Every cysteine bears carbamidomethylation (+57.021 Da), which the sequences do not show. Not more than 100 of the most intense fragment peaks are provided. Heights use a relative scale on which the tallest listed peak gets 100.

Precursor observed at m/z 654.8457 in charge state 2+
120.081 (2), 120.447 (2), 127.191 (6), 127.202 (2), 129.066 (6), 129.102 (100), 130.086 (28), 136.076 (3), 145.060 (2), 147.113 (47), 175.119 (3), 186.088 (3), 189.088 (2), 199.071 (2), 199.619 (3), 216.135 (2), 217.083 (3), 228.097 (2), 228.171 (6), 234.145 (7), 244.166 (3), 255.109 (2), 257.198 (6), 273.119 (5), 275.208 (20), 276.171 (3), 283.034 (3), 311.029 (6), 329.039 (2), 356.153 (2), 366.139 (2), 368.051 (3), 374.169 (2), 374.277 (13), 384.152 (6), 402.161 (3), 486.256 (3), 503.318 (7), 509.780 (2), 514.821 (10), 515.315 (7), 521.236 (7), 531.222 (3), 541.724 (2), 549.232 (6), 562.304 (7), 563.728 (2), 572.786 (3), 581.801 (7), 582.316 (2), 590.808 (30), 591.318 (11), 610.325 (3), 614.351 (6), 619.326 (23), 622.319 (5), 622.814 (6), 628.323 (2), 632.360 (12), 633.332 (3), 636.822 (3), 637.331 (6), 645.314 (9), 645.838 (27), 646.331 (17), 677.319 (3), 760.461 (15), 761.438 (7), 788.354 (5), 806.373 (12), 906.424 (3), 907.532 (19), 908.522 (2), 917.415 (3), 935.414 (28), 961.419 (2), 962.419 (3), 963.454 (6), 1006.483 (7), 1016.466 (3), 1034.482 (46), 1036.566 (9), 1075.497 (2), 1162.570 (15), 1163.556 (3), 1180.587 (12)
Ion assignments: 147.113 = y1 +K; 275.208 = y2 +K; 374.277 = y3 +V; 503.318 = y4 +E; 632.360 = y5 +E; 760.461 = y6 +K; 907.532 = y7 +F; 1036.566 = y8 +E; 562.304 = y9(2+) +S; 590.808 = y10(2+) +G; 619.326 = y11(2+) +G; 129.066 = b2 +AG; 186.088 = b3 +G; 273.119 = b4 +S; 402.161 = b5 +E; 549.232 = b6 +F; 677.319 = b7 +K; 806.373 = b8 +E; 935.414 = b9 +E; 1034.482 = b10 +V; 1162.570 = b11 +K; 581.801 = b11(2+); 129.102 = y1-H2O; 130.086 = y1-NH3; 257.198 = y2-H2O; 614.351 = y5-H2O; 509.780 = y8-H2O(2+); 610.325 = y11-H2O(2+); 255.109 = b4-H2O; 384.152 = b5-H2O; 531.222 = b6-H2O; 788.354 = b8-H2O; 917.415 = b9-H2O; 1016.466 = b10-H2O; 572.786 = b11-H2O(2+); 374.169 = a5; 521.236 = a6; 1006.483 = a10; 645.838 = p-H2O(2+); 646.331 = p-NH3(2+); 145.060 = int GS; 189.088 = int SE-CO; 199.071 = int SE-H2O; 217.083 = int SE; 228.171 = int VK; 276.171 = int FK; 486.256 = int KEEV; 120.081 = Imm-F
Proposed sequence: AGGSEFKEEVKK
ID confidence: confident
Modified residues: none
Mass error: +3.6 ppm
Matched intensity: 79%
Backbone bonds with an ion: 11 of 11
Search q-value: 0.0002
Precursor neutral mass: 1307.677 Da

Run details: Sample from Stylophora pistillata. Protease used: trypsin. Fragmented by HCD.